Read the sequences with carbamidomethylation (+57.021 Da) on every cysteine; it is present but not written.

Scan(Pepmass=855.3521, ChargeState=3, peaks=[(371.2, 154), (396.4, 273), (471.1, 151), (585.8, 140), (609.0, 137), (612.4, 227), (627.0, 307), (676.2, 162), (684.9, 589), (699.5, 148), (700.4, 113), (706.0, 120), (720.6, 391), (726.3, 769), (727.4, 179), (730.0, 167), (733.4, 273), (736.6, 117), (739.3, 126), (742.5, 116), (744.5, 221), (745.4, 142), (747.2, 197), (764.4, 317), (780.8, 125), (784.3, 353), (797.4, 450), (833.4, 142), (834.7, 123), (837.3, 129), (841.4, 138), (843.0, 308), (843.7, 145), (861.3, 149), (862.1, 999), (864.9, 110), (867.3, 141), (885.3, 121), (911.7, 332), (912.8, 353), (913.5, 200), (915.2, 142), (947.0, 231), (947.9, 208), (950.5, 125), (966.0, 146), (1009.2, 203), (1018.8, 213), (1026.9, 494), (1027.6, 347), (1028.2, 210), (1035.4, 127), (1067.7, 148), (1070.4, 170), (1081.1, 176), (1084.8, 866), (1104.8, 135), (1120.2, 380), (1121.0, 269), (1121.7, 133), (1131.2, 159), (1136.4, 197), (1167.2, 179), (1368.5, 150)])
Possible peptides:
1. GT(ph)SADCAVAWDT(ph)VEELSAAVSHK	about even
2. GTS(ph)ADCAVAWDT(ph)VEELSAAVSHK	about even
Same sequence; the site is what is uncertain.
Peak annotations, taking the likeliest candidate:
y3 371.2
y6 612.4
y7 699.5
y10 1070.4
y12(2+) 676.2
y13(2+) 733.4
y15(2+) 862.1
y16(2+) 911.7
y17(2+) 947.0
y18(2+) 1026.9
y19(2+) 1084.8
y20(2+) 1120.2
y12-H3PO4(2+) 627.0

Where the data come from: The sample: organism: Chlamydomonas reinhardtii; material: cells; medium: photoautotrophic, nitrogen-deficient, air with 5% CO2. Proteins were digested with trypsin. Instrument used: LTQ Orbitrap. Fragment m/z values are accurate only to about 0.5.